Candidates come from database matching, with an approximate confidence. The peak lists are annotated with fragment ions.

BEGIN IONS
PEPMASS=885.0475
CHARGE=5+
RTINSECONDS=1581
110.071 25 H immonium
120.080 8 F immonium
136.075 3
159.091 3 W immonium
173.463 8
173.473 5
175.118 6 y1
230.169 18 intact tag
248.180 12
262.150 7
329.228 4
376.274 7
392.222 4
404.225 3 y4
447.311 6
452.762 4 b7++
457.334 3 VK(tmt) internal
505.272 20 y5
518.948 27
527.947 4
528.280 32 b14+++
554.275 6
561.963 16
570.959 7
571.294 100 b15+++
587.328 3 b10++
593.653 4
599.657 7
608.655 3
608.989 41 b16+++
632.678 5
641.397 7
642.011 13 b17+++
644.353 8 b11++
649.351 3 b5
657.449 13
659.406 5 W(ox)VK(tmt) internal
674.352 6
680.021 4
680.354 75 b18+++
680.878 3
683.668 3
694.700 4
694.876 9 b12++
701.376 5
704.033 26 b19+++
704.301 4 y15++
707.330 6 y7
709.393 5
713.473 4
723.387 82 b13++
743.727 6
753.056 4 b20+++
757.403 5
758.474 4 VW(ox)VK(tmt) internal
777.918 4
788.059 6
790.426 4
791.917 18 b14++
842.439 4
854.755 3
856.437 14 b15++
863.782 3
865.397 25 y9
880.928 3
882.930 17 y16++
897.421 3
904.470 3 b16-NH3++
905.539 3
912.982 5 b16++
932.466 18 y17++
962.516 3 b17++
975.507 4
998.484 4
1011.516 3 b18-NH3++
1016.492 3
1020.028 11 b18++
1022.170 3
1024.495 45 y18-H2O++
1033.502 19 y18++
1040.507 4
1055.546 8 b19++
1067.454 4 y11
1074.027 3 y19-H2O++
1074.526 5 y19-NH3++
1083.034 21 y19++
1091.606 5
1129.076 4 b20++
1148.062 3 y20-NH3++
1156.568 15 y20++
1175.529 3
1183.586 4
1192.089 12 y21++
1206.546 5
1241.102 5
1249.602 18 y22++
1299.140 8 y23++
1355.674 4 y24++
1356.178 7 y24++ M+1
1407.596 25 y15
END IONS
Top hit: (tmt)-GTGFGVRPTANTGHELVDAFVW(ox)VK(tmt)PGGESDGTSDTSAAR (confidence 90%)
Modifications: a TMT 6/10/11-plex tag on the N-terminus, oxidation on W22 and a TMT 6/10/11-plex tag on K24 | Formula: C186[13C]8H300N52[15N]2O64 | Error: -1.8 ppm | Share of listed intensity explained: 75% | Species: Chaetomium thermophilum | Observed mass: 4420.201 Da | Order taken from the database: G1-G5, V6-R7, P8-A10, P25-E28, S29-D30, G31-T32, S33-D34, S36-A38

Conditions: Origin (species): Thermochaetoides thermophila. Proteins were proteolysed with trypsin. Acquisition details: instrument Q Exactive Plus, fragmentation HCD.